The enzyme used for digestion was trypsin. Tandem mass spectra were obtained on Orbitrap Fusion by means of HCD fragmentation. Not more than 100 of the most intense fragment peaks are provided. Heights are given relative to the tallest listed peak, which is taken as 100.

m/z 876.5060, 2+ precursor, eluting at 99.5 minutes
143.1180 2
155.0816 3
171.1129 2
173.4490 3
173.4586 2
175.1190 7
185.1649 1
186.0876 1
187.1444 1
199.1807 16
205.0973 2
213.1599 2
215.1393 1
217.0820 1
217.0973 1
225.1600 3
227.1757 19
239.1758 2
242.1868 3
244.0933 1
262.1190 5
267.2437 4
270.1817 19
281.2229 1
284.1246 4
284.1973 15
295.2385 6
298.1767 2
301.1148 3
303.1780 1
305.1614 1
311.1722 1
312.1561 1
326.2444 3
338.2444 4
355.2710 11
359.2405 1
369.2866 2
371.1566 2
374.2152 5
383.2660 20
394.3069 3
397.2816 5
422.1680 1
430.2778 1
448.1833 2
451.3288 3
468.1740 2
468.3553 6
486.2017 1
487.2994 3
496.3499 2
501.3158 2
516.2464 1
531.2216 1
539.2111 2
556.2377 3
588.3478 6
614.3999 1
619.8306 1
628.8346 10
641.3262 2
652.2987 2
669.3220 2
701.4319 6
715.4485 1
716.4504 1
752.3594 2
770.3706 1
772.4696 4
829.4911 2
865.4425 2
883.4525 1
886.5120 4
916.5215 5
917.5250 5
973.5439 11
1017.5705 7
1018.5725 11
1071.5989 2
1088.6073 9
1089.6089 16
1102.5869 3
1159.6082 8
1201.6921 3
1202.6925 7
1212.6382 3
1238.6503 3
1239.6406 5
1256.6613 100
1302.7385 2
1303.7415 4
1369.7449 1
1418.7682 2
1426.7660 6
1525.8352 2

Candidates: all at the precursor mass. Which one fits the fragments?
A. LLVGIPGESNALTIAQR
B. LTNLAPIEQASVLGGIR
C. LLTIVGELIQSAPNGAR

Choose A, LLVGIPGESNALTIAQR. How many b and y ions does each candidate match? 20 for A, 5 for B and 5 for C.

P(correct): 99%
Ion assignments:
int GI-CO 143.1180
int PG 155.0816
int GI 171.1129
y1 175.1190
int LV-CO 185.1649
int NA 186.0876
int LT-CO 187.1444
a2 199.1807
int LV 213.1599
int LT 215.1393
int ES 217.0820
b2 227.1757
int LVG 270.1817
int PGE 284.1246
y2 303.1780
b3 326.2444
a4 355.2710
int PGES 371.1566
y3 374.2152
b4 383.2660
a5 468.3553
y4 487.2994
b5 496.3499
int PGESNA 556.2377
y5 588.3478
y12-H2O++ 619.8306
y12++ 628.8346
y6 701.4319
y7 772.4696
y8 886.5120
y9 973.5439
y10 1102.5869
y11 1159.6082
y12-H2O 1238.6503
y12-NH3 1239.6406
y12 1256.6613
y13 1369.7449
y14 1426.7660
y15 1525.8352
Likely co-fragmented peptide: FGGADTLATSNTIAAAIR/2 at m/z 875.46, with b2 205.0973, b3 262.1190, y3 359.2405, y4 430.2778, b5 448.1833, y5 501.3158, y6 614.3999, y7 715.4485, y8 829.4911, y9 916.5215, y10 1017.5705, y11 1088.6073, y12 1201.6921, y13 1302.7385